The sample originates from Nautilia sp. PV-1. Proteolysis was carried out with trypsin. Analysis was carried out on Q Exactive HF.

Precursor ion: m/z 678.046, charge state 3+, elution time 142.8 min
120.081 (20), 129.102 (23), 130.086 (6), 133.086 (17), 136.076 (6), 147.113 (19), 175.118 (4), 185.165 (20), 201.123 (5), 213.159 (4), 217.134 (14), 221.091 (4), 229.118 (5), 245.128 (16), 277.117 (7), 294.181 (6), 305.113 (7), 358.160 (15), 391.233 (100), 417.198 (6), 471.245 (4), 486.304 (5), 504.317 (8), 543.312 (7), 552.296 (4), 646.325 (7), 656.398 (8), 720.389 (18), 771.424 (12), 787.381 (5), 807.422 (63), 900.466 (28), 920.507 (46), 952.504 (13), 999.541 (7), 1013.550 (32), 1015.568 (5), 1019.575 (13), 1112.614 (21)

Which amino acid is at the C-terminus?
Lysine, K.

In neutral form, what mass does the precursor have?
The m/z less the proton mass (1.00728), all multiplied by 3, is 2031.116 Da.

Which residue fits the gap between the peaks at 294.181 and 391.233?
The gap equals 97.052 and corresponds to proline (P), which has a residue mass of 97.053.

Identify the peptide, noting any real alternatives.
IKDSVLDELVISDTIPFK
Certainty: almost certain, 99%

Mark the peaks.
y1 147.113, y2 294.181, y3 391.233, y4 504.317, y6 720.389, y7 807.422, y8 920.507, y9 1019.575, b5 543.312, b6 656.398, b7 771.424, b8 900.466, b9 1013.550, b10 1112.614, y1-H2O 129.102, y1-NH3 130.086, y4-H2O 486.304, internal VL-CO 185.165, internal IS 201.123, internal VL 213.159, internal PF-CO 217.134, internal LD 229.118, internal PF 245.128, internal LDE 358.160, internal ISDT 417.198, internal LDEL 471.245, immonium F 120.081

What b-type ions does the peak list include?
b5, b6, b7, b8, b9 and b10.

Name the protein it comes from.
Ribose-phosphate pyrophosphokinase (prs, B9L802, Nautilia profundicola), residues 258 to 275.

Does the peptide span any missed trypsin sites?
1 missed, following K2.

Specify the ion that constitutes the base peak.
m/z 391.233 is labelled y3, which refers to the last 3 residues (PFK), charge 1+.